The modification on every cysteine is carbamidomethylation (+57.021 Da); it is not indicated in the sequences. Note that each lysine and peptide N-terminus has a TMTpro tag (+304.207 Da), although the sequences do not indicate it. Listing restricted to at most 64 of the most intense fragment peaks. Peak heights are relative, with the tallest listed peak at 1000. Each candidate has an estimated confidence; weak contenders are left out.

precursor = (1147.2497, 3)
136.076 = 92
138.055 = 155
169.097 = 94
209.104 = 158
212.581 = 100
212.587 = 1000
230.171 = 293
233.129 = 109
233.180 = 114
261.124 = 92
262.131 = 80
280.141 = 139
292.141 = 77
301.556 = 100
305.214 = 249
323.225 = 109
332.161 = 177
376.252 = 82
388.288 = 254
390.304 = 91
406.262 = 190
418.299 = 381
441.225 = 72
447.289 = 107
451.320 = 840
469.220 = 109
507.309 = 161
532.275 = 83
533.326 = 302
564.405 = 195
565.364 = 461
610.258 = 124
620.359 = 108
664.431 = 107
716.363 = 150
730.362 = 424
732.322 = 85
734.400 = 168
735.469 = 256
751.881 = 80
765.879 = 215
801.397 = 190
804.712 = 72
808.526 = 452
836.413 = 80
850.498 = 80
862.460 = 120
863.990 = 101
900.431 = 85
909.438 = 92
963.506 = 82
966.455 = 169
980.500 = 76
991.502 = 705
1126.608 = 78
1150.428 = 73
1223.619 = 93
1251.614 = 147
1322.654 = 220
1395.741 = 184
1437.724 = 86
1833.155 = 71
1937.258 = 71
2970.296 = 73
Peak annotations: y1 +K at 451.320; y2 +N at 565.364; y3 +V at 664.431; y4 +A at 735.469; y5 +D at 850.498; y7 +FE at 1126.608; y10 +PAT at 1395.741; b1 +I at 418.299; b2 +D at 533.326; b3 +S at 620.359; b4 +N at 734.400; b5 +Q at 862.460; b6 +E at 991.502; b8 +PY at 1251.614; b9 +A at 1322.654; b10++ +H at 730.362; b11++ +A at 765.879; b12++ +A at 801.397; b14++ +SE at 909.438; b15++ +N at 966.455; b14-H2O++ at 900.431; a1 at 390.304; a6 at 963.506; a8 at 1223.619; int. PA at 169.097; int. AH at 209.104; int. PY-CO at 233.129; int. PY at 261.124; int. AHA at 280.141; int. PYA at 332.161; int. PYAH at 469.220; imm(Y) at 136.076; intact tag at 305.214
Suggested sequence: IDSNQEPYAHAASENIPATFEDAVNK (99%)
Modified residues: only the fixed ones
Monoisotopic mass: 3438.7189 Da
Mass error: +2.4 ppm
Explained intensity: 59%
Backbone bonds with an ion: 20 of 25
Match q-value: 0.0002
From protein: Malic enzyme (Me2, A0A0G2K502)
Observed mass: 3438.727 Da

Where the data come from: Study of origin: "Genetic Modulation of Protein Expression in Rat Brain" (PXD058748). Species: Rattus norvegicus. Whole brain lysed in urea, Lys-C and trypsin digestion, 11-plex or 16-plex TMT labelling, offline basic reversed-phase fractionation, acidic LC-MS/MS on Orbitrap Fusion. The sample: material: whole brain. The proteins were cleaved with trypsin. The fragmentation method was HCD, and the measurements were made on Orbitrap Fusion.